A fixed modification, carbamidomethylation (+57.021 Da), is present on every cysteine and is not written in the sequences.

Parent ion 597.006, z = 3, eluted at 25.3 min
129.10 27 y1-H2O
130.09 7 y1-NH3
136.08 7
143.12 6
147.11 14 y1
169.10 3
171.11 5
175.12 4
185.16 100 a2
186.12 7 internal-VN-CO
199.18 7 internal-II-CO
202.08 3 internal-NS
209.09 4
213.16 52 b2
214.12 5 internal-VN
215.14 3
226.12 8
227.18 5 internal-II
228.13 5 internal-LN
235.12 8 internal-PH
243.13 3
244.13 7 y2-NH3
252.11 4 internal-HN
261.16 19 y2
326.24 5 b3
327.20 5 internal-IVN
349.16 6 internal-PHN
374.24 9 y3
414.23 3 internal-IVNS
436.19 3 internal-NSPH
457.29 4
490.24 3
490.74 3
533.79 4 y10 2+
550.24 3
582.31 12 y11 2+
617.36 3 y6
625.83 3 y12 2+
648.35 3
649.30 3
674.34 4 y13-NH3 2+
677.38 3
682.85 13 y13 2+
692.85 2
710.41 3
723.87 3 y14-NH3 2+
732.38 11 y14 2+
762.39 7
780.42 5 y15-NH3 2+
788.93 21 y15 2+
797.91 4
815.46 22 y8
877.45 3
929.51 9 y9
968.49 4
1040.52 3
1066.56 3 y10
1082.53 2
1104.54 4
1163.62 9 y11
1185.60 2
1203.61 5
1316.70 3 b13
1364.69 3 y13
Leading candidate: VIIVNSPHNPTGSVLNK
P(correct): 99%
Monoisotopic mass: 1787.9894 Da | Share of listed intensity explained: 81% | Cleavages seen: 13 of 16 | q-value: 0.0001 | Protein match: Aminotransferase (COPRO5265_1194, B5Y9Q5) | Position in protein: 167-183 | Measured neutral mass: 1787.996 Da

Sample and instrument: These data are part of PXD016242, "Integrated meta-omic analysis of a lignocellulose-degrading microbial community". Experimental condition: organism: SEM1b microbial consortium (Ruminiclostridium thermocellum, Coprothermobacter proteolyticus, Methanothermobacter thermautotrophicus and others); material: cells from culture; medium: spruce cellulose medium; time: 23 h. Peptides were produced with trypsin as the protease. Instrument: Q Exactive; fragmentation: HCD.